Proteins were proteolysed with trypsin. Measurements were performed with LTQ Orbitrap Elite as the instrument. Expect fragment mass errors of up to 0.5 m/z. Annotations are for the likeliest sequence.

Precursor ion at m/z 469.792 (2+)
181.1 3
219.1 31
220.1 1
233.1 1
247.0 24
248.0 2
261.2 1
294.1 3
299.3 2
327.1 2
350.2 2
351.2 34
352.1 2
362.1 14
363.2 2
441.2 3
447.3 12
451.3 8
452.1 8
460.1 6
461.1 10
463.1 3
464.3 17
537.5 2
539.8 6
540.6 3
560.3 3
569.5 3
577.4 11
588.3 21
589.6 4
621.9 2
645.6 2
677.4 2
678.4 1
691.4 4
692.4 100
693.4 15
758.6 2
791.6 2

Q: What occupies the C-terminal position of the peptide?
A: Arginine, i.e. R.

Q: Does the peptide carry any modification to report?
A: Yes, it carries a heavy SILAC label on R8.

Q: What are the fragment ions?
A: y6+ (692.4), y3+ (351.2), a2+ (219.1), b2+ (247.0), b5+ (588.3), y4+ (464.3), y6+ M+1 (693.4), b3+ (362.1), y4-NH3+ or a4+ (447.3), y5+ (577.4), y1+ (181.1), y2+ (294.1), y7+ (791.6), b3+ M+1 (363.2), y3+ M+1 (352.1)

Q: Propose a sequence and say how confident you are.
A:
1. FVDILGLR(+6) (0.99)

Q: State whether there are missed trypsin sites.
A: It has none.